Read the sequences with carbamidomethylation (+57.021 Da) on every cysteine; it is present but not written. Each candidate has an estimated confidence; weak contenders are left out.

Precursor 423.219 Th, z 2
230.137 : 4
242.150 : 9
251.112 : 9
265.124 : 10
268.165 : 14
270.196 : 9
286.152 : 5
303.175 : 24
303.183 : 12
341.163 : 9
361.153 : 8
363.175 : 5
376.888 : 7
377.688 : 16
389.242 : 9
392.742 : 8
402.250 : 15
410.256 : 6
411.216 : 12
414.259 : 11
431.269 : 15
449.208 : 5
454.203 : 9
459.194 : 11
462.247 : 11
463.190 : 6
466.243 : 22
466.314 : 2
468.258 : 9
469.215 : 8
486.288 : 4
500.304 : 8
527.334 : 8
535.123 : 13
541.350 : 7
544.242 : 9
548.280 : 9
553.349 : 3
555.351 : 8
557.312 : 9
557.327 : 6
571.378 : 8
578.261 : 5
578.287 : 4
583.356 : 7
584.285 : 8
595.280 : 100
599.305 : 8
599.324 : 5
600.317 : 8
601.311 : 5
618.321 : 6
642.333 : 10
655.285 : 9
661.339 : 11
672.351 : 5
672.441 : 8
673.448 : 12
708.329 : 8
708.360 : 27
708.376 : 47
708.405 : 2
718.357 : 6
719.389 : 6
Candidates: {"HLEYGAR": "98%"}
Mods: none
Explained intensity: 27%
Bond coverage: 4 of 6
Organism: Brucella abortus
Annotated peaks:
y3-NH3: 286.152
y3: 303.175
y4-NH3: 449.208
y4: 466.243
y5-NH3: 578.261
y5: 595.280
y6: 708.360

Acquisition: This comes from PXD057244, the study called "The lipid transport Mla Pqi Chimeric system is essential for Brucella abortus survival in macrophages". This one is from Brucella abortus. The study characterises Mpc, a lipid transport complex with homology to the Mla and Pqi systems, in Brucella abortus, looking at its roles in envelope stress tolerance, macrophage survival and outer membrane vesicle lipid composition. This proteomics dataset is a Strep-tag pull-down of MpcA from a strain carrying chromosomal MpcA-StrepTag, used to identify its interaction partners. Recorded for this sample: material: cell lysate; extract: Strep-tag affinity pull-down of MpcA (MagStrep XT beads). The proteins underwent trypsin digestion. Run on timsTOF Pro.